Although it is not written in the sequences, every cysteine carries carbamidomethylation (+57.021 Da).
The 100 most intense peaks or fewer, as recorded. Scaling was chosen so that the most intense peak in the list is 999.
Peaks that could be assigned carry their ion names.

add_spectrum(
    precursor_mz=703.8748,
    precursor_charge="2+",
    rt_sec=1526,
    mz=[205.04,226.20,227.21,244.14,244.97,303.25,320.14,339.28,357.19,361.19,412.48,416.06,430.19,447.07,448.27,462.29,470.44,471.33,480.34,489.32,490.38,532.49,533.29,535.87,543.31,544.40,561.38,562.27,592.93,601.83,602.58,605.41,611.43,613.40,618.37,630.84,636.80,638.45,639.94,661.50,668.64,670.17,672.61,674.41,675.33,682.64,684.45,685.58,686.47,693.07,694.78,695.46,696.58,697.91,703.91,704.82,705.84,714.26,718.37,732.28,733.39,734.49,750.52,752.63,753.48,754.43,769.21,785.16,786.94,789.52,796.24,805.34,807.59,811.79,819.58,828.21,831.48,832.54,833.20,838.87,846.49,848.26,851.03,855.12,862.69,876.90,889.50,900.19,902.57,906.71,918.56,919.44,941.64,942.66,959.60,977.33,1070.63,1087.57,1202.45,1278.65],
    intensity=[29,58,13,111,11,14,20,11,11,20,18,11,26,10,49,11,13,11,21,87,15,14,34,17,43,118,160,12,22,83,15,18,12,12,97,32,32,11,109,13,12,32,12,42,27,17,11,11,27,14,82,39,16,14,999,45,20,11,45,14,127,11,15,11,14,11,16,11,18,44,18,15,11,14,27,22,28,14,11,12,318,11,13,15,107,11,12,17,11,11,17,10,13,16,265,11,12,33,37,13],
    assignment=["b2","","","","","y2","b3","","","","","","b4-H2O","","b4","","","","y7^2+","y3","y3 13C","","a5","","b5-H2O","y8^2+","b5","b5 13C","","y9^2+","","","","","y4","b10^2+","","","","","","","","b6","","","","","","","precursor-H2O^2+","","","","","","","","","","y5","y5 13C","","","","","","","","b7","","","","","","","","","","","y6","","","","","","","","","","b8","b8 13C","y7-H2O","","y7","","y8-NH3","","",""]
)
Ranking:
  GFDKIIDEWRK | 99%
Elemental formula: C65H99N17O18; Monoisotopic mass: 1405.7354 Da; Precursor mass error: -0.3 ppm; Matched intensity: 41%; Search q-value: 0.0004; Protein match: Myosin-4 (unc-54, P02566); Protein positions: 1457-1467

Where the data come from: The sample material stems from Caenorhabditis elegans. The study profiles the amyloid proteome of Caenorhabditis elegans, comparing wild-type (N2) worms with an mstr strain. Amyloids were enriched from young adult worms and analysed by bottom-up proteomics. Recorded for this sample: strain: N2; genotype: wild type; material: whole worms; time: young adult; extract: amyloid enrichment (water-recovered, NaCl-precipitated insoluble fraction). Proteolysis was carried out with trypsin. Acquisition details: instrument Orbitrap Fusion Lumos, fragmentation HCD. Fragments were measured at unit resolution, so match them within 0.5 m/z.